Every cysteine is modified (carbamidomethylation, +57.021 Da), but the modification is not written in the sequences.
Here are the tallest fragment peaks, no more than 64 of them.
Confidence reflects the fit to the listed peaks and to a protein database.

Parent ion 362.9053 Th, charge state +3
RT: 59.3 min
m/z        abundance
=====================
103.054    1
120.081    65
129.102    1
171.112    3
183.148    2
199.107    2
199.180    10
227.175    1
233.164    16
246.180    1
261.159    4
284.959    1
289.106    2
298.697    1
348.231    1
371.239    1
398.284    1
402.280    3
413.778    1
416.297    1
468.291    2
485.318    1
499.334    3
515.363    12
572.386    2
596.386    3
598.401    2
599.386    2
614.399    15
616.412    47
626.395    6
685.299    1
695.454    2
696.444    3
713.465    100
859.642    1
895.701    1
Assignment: FLLPTLRKV - 99%
Formula: C53H91N13O11
Calculated monoisotopic mass: 1085.6961 Da
Error: -1.9 ppm
Intensity explained: 89%
Measured neutral mass: 1085.694 Da
Order taken from the database: F1-L2
Labelled peaks:
- y2 +KV, 246.18
- y3 +R, 402.28
- y4 +L, 515.36
- y5 +T, 616.41
- y6 +P, 713.47
- y7(2+) +L, 413.78
- b2 +FL, 261.16
- b8(2+), 485.32
- y5-H2O, 598.40
- y5-NH3, 599.39
- y6-H2O, 695.45
- y6-NH3, 696.44
- y6-H2O(2+), 348.23
- a2, 233.16
- int(PT-CO), 171.11
- int(PT), 199.11
- int(LL-CO), 199.18
- int(LL), 227.18
- int(TLR), 371.24
- int(LRK), 398.28
- int(PTLR), 468.29
- int(TLRK), 499.33
- int(PTLRK), 596.39
- imm(F), 120.08

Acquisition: Sample details: organism: Homo sapiens infected with Mycobacterium bovis BCG; strain: THP-1; material: macrophage-like cells (PMA-differentiated); treatment: infection with BCG-GFP; extract: HLA class I-bound peptides (W6/32 immunoprecipitation); fraction: pooled odd HPLC fractions. No protease was used to prepare these peptides. The instrument used was Orbitrap Fusion Lumos.